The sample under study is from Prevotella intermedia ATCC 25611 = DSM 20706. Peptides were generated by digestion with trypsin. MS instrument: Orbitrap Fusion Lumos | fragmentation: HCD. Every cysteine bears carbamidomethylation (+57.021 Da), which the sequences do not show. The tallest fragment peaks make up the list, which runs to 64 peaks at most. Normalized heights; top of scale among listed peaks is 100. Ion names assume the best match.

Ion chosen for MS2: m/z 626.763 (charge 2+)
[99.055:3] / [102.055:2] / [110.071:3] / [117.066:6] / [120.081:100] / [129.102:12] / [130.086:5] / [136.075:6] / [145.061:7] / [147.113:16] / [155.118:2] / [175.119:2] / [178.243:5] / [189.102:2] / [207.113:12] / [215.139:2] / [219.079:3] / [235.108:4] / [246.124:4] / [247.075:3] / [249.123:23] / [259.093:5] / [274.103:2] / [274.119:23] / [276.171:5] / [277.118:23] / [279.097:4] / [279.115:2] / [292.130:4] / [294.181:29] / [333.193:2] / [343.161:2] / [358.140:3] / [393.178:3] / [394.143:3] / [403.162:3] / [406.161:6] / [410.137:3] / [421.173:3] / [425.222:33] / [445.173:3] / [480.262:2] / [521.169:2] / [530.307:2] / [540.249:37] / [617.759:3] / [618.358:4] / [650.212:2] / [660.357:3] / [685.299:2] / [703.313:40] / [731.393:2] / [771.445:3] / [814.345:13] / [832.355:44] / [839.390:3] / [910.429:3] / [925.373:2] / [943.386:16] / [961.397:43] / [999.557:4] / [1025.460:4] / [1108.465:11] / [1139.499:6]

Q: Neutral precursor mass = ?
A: Subtract 1.00728 from the m/z and multiply the result by 2: 1251.511 Da.

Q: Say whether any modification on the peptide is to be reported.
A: Modifications to report: none.

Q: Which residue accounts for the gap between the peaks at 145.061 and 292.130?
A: The interval measures 147.069 and matches phenylalanine (F), residue mass 147.068.

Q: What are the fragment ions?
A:
- y1 +K, 147.113
- y2 +F, 294.181
- y3 +M, 425.222
- y4 +D, 540.249
- y5 +Y, 703.313
- y6 +E, 832.355
- y7 +E, 961.397
- y8 +F, 1108.465
- b2 +GS, 145.061
- b3 +F, 292.130
- b4 +E, 421.173
- y1-H2O, 129.102
- y1-NH3, 130.086
- y2-H2O, 276.171
- y5-H2O, 685.299
- y6-H2O, 814.345
- y7-H2O, 943.386
- b3-H2O, 274.119
- b4-H2O, 403.162
- a2, 117.066
- a4, 393.178
- prec-H2O++, 617.759
- int(SF-CO), 207.113
- int(DM-CO), 219.079
- int(SF), 235.108
- int(DM), 247.075
- int(FE-CO), 249.123
- int(EE), 259.093
- int(FE), 277.118
- int(YD), 279.097
- int(MF), 279.115
- int(DMF), 394.143
- int(FEE), 406.161
- int(YDM), 410.137
- imm(E), 102.055
- imm(F), 120.081
- imm(Y), 136.075

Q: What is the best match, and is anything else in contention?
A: GSFEEYDMFK - confident